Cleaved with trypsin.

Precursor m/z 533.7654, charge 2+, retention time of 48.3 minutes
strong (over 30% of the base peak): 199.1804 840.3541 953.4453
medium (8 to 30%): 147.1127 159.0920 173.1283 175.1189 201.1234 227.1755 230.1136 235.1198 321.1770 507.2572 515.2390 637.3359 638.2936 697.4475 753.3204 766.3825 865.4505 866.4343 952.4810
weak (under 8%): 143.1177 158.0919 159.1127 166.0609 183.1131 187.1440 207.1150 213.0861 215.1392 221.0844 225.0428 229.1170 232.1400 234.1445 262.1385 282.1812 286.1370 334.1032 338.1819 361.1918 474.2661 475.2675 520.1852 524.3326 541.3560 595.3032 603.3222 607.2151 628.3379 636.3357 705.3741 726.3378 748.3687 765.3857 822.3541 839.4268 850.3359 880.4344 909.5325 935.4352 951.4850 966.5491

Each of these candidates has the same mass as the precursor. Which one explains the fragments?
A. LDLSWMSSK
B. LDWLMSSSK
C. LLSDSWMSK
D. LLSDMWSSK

The answer is D.

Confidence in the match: 0.99
Peak labels:
* 147.1127 = y1
* 234.1445 = y2
* 321.1770 = y3
* 507.2572 = y4
* 638.2936 = y5
* 753.3204 = y6
* 840.3541 = y7
* 953.4453 = y8
* 227.1755 = b2
* 935.4352 = y8-H2O
* 199.1804 = a2
* 173.1283 = internal LS-CO
* 183.1131 = internal LS-H2O
* 201.1234 = internal LS
* 520.1852 = internal SDMW
* 159.0920 = imm(W)